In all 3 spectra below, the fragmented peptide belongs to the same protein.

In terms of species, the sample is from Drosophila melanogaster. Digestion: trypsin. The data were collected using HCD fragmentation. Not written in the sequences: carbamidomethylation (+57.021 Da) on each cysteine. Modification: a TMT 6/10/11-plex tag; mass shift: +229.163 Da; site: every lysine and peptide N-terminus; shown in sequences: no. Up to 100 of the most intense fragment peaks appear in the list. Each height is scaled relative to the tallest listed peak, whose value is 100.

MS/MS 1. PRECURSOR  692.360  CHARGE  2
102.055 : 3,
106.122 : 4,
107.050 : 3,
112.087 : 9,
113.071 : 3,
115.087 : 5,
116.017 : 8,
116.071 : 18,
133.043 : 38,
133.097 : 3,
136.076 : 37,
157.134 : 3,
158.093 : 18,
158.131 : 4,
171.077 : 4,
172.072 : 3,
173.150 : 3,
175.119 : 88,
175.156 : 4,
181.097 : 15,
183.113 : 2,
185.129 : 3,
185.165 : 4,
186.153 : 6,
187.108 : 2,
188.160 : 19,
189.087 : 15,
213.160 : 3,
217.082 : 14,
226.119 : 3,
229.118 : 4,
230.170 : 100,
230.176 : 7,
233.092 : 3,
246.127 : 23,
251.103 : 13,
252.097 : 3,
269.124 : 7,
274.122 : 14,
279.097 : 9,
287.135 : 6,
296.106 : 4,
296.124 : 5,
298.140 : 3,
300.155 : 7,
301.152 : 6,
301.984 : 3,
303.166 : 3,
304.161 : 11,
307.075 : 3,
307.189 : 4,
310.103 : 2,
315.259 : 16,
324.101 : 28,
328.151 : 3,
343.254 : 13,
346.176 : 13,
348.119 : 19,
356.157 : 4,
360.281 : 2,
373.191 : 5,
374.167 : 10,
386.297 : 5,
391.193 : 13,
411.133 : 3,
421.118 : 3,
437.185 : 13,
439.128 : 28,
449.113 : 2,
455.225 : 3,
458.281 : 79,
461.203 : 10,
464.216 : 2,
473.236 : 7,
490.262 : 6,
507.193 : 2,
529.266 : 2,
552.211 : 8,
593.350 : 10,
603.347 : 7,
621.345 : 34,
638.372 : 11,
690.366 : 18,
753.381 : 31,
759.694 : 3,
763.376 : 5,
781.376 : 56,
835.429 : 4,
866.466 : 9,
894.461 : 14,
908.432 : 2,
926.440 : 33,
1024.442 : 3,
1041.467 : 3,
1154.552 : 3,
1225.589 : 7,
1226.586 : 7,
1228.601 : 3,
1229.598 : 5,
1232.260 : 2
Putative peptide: LDYCLVSER
Certainty: 99%
Runners-up: none
What each peak is:
cleaved tag: 230.170
y1: 175.119
b2: 458.281
b4: 781.376
imm. C(cam): 133.043
imm. Y: 136.076
b3: 621.345
y7: 926.440
a4: 753.381
int(YC): 324.101
int(DYC): 439.128
int(CL-CO): 246.127
y1-NH3: 158.093
a1: 315.259
int(SE-CO): 189.087
int(CL): 274.122
b5: 894.461
int(SE): 217.082
int(DY-CO): 251.103
b1: 343.254
int(YCL): 437.185
y3: 391.193
y2: 304.161
a3: 593.350
y3-NH3: 374.167
a5: 866.466
int(DY): 279.097
imm. R-NH3: 112.087
int(DYCL): 552.211
y5: 603.347
y4-NH3: 473.236
y2-NH3: 287.135
y4: 490.262
y6: 763.376
y6-H2O^2: 373.191
int(LV-CO): 185.165
int(YC-CO): 296.106
int(LV): 213.160
y8: 1041.467
imm. E: 102.055
y8-NH3: 1024.442
y7-H2O: 908.432
int(VS): 187.108

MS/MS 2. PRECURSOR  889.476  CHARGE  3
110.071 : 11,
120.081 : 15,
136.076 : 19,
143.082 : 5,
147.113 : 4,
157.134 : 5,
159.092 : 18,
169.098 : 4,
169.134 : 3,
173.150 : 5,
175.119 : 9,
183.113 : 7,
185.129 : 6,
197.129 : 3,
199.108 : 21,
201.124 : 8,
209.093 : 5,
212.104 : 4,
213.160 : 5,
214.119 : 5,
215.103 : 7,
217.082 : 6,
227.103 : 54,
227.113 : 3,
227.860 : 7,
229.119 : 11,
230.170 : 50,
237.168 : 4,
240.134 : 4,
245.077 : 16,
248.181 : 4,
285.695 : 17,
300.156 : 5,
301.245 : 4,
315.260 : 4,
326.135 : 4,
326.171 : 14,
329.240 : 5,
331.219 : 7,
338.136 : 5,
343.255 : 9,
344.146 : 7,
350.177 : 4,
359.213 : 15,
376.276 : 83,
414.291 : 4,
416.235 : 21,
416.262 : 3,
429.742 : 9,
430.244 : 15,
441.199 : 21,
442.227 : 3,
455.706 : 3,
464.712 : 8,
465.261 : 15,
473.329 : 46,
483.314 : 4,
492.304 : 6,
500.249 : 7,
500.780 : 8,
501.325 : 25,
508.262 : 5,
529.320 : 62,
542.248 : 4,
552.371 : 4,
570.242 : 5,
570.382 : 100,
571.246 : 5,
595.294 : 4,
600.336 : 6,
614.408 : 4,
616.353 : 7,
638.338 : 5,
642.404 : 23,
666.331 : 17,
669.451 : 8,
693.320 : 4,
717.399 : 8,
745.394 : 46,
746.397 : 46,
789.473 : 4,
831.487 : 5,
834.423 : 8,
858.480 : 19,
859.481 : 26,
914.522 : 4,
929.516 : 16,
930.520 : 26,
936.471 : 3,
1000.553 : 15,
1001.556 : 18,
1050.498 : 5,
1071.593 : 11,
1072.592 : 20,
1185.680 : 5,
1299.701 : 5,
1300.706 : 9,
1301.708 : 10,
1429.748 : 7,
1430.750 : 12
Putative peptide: LADSEIAAALDEPEVDEVPPK
Certainty: 99%
Runners-up: none
What each peak is:
y3: 570.382
y1: 376.276
b3: 529.320
cleaved tag: 230.170
y2: 473.329
b5: 745.394
a3: 501.325
int(PEVD): 441.199
b6: 858.480
b8+i: 1001.556
y3^2: 285.695
b7: 929.516
b8: 1000.553
int(PEV): 326.171
b9: 1071.593
b1: 343.255
a5: 717.399
y4: 669.451
int(EVD): 344.146
b4: 616.353
int(ALD): 300.156
b11: 1299.701
int(AAA): 214.119
int(PEVDE): 570.242
y3-H2O: 552.371
int(EVD-H2O): 326.135
y2^2: 237.168
b2: 414.291
a1: 315.260

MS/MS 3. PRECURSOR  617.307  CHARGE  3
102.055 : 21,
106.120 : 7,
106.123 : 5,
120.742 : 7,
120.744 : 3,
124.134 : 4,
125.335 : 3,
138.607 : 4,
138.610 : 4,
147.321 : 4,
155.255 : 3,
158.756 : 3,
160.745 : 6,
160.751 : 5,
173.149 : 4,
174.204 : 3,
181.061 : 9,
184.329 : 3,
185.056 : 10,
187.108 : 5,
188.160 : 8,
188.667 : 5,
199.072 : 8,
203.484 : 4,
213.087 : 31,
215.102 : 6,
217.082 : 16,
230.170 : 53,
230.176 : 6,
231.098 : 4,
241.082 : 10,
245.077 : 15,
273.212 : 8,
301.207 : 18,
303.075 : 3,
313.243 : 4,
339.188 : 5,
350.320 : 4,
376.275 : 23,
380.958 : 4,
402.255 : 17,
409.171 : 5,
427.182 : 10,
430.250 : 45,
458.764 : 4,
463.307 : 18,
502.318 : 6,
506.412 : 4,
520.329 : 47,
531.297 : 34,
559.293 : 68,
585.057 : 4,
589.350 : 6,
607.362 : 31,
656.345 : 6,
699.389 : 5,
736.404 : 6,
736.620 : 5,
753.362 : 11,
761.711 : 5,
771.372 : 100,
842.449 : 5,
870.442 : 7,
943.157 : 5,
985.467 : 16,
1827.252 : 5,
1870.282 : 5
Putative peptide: AEEPDVDEESGSK
Certainty: 99%
Runners-up: none
What each peak is:
b5: 771.372
b3: 559.293
cleaved tag: 230.170
y3: 520.329
b2: 430.250
a3: 531.297
y4: 607.362
int(PD): 213.087
y1: 376.275
imm. E: 102.055
y2: 463.307
b1: 301.207
a2: 402.255
b7: 985.467
int(ES): 217.082
int(DE): 245.077
b5-H2O: 753.362
int(PDVD): 427.182
int(ES-H2O): 199.072
a1: 273.212
b6: 870.442
int(DV): 215.102
b4: 656.345
y5: 736.404
y3-H2O: 502.318
y4-H2O: 589.350
int(DV-CO): 187.108
a6: 842.449

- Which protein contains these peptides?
  Recombination repair protein 1 (Rrp1, P27864).

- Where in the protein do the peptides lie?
  LADSEIAAALDEPEVDEVPPK (223-243), AEEPDVDEESGSK (384-396), LDYCLVSER (643-651).

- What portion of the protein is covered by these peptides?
  43 of its 679 residues (6%).